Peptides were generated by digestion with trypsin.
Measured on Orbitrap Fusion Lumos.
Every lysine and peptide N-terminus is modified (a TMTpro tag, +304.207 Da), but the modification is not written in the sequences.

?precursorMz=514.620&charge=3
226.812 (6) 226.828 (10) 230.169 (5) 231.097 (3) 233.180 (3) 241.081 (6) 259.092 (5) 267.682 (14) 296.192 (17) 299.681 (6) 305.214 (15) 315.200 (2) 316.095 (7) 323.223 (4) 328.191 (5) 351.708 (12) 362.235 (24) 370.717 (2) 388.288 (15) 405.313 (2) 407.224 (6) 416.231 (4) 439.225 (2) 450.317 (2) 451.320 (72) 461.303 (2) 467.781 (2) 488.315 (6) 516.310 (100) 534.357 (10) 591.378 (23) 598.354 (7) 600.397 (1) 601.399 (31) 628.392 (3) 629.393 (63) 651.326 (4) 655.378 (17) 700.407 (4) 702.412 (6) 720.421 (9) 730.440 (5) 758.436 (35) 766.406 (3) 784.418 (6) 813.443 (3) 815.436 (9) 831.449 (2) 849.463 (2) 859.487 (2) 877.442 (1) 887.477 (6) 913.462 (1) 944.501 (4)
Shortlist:
  GPGLEEGM[Oxidation]K | 0.99
Elemental formula: C54[13C]14H114N12[15N]4O21S | Bonds covered: 7 of 8 | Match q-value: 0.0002 | Residues the ladder does not order: P2-G3
Identified fragments:
231.097 → int. EE-CO
241.081 → int. EE-H2O
259.092 → int. EE
267.682 → y2-CH4SO²⁺
296.192 → y3-CH4SO²⁺
299.681 → y2²⁺
305.214 → cleaved tag
328.191 → y3²⁺
362.235 → b1
451.320 → y1
488.315 → a3
516.310 → b3
534.357 → y2-CH4SO
591.378 → y3-CH4SO
598.354 → y2
601.399 → a4
629.393 → b4
655.378 → y3
720.421 → y4-CH4SO
730.440 → a5
758.436 → b5
766.406 → y4-H2O
784.418 → y4
849.463 → y5-CH4SO
859.487 → a6
887.477 → b6
913.462 → y5
944.501 → b7